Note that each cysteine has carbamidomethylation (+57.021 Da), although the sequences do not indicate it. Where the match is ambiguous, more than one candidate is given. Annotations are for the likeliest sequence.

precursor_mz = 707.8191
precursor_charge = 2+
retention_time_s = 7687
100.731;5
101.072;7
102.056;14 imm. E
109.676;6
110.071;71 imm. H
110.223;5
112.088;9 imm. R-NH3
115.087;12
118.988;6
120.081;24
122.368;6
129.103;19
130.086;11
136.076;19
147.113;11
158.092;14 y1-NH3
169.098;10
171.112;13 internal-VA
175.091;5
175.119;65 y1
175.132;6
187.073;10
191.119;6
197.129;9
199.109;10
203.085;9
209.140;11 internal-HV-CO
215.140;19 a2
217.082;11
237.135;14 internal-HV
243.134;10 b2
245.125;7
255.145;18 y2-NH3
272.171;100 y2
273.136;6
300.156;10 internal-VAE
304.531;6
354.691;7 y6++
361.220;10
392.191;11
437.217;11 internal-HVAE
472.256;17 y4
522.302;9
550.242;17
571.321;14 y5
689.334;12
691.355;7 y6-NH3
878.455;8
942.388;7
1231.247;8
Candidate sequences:
* LEDDSM[+15.9949]HVAEPR (99%)
Chemical formula: C57H91N17O23S
Calculated monoisotopic mass: 1413.6194 Da
Mass error: +3.0 ppm
Share of listed intensity explained: 58%
Organism: Chlamydomonas reinhardtii
Neutral mass: 1413.624 Da

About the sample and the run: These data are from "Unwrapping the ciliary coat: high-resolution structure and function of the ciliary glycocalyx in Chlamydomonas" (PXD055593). organism=Chlamydomonas reinhardtii. Conditions of this sample: strain: M32; genotype: wild type; material: isolated cilia. The peptides result from digestion with trypsin. For these measurements the instrument was Q Exactive HF and fragmentation was done by HCD.